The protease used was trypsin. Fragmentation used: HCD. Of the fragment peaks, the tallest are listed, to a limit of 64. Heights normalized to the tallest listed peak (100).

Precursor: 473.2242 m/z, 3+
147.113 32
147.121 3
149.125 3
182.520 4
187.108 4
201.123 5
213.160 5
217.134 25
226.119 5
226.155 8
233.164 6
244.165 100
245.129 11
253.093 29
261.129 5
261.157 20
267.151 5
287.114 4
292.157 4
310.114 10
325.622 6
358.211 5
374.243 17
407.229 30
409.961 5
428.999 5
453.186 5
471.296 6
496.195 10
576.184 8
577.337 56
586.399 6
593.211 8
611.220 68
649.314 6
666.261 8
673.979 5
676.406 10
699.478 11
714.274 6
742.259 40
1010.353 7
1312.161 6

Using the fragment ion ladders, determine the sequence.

Charge 3+ and m/z 473.2242 put the neutral mass of the precursor at 1416.651 Da.

y series read C-terminus first; origin at water plus a proton (19.018):
y1 147.113: +128.095 = K
y2 244.165: +97.052 = P
y3 407.229: +163.064 = Y
y5 577.337: +170.108 = a gap consistent with A + V, or G + L/I
y6 676.406: +99.069 = V
The last y ion falls 741.25 short of MH+, which corresponds to an unresolved gap

b ladder, read from the N-terminal end, beginning with a proton (1.007):
b2 253.093: +252.086 = a gap consistent with D + H
b3 310.114: +57.021 = G
b4 496.195: +186.081 = W
b5 611.220: +115.025 = D
b6 742.259: +131.039 = M

These steps get as far as {252.086}GWDMV{170.108}YPK, leaving the gaps open.

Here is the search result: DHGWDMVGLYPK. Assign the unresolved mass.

252.086 = DH (calculated 252.086)
170.108 = GL (calculated 170.106)
Whole peptide: calculated 1416.650 Da, measured 1416.651.

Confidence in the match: 99%
Interpreted peaks:
- 244.165: y2
- 611.220: b5
- 577.337: y5
- 742.259: b6
- 147.113: y1
- 407.229: y3
- 253.093: b2
- 310.114: b3
- 496.195: b4
- 676.406: y6
- 593.211: b5-H2O
- 226.155: y2-H2O